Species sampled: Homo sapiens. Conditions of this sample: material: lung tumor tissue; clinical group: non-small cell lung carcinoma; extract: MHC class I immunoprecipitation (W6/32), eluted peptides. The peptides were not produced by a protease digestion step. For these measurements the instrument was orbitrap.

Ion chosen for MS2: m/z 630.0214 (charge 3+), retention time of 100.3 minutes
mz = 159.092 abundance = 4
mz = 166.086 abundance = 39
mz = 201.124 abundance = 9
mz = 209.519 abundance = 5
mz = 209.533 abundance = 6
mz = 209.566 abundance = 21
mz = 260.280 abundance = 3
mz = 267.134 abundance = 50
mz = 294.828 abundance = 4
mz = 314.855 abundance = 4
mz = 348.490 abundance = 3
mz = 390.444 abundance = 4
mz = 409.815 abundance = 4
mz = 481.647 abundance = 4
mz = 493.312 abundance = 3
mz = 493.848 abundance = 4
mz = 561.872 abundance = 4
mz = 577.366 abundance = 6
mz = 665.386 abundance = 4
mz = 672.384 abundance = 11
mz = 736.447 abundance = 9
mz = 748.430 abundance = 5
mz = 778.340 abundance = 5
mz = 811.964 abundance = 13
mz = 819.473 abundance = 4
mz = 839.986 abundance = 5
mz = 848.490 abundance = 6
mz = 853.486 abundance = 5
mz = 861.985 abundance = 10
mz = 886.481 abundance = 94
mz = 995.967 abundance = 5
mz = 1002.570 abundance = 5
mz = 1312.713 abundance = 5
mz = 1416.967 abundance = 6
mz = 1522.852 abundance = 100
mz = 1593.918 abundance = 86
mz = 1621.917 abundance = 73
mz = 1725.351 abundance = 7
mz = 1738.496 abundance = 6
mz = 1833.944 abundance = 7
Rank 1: ARIMSIVDPNRLGVVTF - strong, 90%
Modifications: none; Elemental formula: C84H142N24O23S; Calculated mass: 1887.0400 Da; From protein: Alpha-actinin-1 (ACTN1, P12814); Taxon: Homo sapiens; Order not fixed by the main ion series: A1-S5, V7-D8, P9-V14
Ion assignments: [(166.086, "y1"), (201.124, "int(SI)"), (267.134, "y2"), (665.386, "y12²⁺"), (672.384, "b6"), (861.985, "b16²⁺"), (886.481, "b8"), (1002.570, "y9"), (1312.713, "y12-NH3"), (1522.852, "b14"), (1593.918, "a15"), (1621.917, "b15")]